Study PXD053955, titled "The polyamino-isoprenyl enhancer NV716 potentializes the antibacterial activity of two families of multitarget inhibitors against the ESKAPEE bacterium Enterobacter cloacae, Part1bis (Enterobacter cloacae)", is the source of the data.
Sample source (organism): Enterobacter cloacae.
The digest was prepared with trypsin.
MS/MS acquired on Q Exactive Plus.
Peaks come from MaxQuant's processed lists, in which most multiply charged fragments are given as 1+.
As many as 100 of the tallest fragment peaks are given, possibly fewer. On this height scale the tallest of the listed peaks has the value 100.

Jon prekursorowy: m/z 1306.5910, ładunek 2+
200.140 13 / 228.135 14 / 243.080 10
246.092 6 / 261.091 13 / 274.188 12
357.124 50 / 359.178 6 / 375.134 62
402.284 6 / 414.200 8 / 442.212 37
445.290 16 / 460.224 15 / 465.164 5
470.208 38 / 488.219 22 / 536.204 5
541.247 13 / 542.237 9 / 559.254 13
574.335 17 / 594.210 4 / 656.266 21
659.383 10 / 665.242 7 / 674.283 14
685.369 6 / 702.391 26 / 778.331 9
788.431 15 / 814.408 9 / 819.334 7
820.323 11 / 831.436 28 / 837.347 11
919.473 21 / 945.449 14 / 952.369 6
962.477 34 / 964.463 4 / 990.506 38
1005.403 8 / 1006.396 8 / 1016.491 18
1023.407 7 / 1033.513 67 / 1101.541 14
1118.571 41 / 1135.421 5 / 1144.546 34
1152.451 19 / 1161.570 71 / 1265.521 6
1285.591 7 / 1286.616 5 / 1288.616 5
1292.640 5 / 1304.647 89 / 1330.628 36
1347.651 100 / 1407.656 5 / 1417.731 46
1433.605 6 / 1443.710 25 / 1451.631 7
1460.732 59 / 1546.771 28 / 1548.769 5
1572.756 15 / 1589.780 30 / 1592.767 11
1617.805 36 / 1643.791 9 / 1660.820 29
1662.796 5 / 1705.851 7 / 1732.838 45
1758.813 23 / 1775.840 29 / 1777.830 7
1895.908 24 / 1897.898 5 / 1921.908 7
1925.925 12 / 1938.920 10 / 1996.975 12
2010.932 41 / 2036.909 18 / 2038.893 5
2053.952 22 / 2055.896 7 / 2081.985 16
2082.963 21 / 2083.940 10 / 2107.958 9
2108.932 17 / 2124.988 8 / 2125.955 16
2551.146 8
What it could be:
1) EMNIADYDAELWQAMEQEK(+43.01)VR (0.85)
Theoretical neutral mass: 2611.1683 Da | Error: -0.3 ppm | Observed mass: 2611.167 Da | Order taken from the database: E1-M2, V20-R21
Matched peaks:
- 200.140: int(NI-CO)
- 228.135: int(NI)
- 243.080: b2-H2O
- 246.092: int(MN)
- 261.091: b2
- 274.188: y2
- 357.124: b3-H2O
- 359.178: int(MNI)
- 375.134: b3
- 414.200: int(NIAD)
- 445.290: y3
- 460.224: a4
- 465.164: int(ADYD)
- 470.208: b4-H2O
- 488.219: b4
- 541.247: b5-H2O
- 542.237: b5-NH3
- 559.254: b5
- 574.335: y4
- 656.266: b6-H2O
- 674.283: b6
- 685.369: y5-NH3
- 702.391: y5
- 814.408: y6-NH3
- 819.334: b7-H2O
- 820.323: b7-NH3
- 831.436: y6
- 837.347: b7
- 945.449: y7-NH3
- 952.369: b8
- 962.477: y7
- 1005.403: b9-H2O
- 1006.396: b9-NH3
- 1016.491: y8-NH3
- 1023.407: b9
- 1033.513: y8
- 1135.421: b10-NH3
- 1144.546: y9-NH3
- 1152.451: b10
- 1161.570: y9
- 1330.628: y10-NH3
- 1347.651: y10
- 1433.605: b12-H2O
- 1443.710: y11-NH3
- 1451.631: b12
- 1460.732: y11
- 1572.756: y12-NH3
- 1589.780: y12
- 1643.791: y13-NH3
- 1660.820: y13
- 1758.813: y14-NH3
- 1775.840: y14
- 1938.920: y15
- 2036.909: y16-NH3
- 2053.952: y16
- 2107.958: y17-NH3
- 2124.988: y17